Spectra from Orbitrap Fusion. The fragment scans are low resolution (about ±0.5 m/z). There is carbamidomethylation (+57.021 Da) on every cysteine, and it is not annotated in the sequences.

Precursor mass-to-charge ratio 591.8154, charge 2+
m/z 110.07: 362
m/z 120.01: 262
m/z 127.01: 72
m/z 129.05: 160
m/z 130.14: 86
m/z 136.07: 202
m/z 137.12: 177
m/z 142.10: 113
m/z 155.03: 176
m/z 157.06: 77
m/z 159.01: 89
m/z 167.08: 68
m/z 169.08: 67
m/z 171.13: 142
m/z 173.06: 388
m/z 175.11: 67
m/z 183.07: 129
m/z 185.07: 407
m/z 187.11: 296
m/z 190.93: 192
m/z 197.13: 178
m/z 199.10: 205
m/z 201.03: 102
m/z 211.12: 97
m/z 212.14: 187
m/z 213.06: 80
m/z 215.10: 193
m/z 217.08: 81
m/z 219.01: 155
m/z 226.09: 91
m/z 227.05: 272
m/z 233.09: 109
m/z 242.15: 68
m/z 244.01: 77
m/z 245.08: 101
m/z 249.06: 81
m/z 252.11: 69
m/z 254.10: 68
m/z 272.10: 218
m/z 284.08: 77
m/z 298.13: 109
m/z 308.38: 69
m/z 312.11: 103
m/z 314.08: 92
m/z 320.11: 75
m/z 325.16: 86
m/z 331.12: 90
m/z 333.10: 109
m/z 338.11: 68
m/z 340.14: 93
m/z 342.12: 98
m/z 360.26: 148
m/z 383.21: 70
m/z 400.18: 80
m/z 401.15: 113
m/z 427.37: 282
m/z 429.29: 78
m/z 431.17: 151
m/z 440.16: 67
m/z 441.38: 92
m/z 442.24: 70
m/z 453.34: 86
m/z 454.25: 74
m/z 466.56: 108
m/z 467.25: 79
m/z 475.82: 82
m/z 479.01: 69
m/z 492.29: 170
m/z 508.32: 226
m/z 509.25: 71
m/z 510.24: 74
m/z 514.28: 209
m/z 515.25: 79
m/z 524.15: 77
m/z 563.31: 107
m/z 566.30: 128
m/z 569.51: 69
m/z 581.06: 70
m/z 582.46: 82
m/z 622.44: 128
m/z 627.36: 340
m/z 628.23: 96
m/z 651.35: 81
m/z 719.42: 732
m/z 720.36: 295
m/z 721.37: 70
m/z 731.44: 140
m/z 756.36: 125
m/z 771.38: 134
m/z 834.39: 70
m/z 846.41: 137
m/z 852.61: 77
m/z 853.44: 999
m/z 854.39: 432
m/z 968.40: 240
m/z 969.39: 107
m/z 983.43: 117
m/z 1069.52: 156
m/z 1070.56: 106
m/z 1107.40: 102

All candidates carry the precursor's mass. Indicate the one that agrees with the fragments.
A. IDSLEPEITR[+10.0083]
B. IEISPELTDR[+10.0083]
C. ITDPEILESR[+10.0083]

The answer is ITDPEILESR[+10.0083], option C.

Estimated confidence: 99%
Annotation: 185.07 y1, 272.10 y2, 401.15 y3, 514.28 y4, 627.36 y5, 756.36 y6, 853.44 y7, 968.40 y8, 1069.52 y9, 215.10 b2, 167.08 y1-H2O, 254.10 y2-H2O, 383.21 y3-H2O, 197.13 b2-H2O, 312.11 b3-H2O, 651.35 b6-H2O, 187.11 a2, 427.37 y7++ or b4, 515.25 y4 iso1, 628.23 y5 iso1, 854.39 y7 iso1, 969.39 y8 iso1, 1070.56 y9 iso1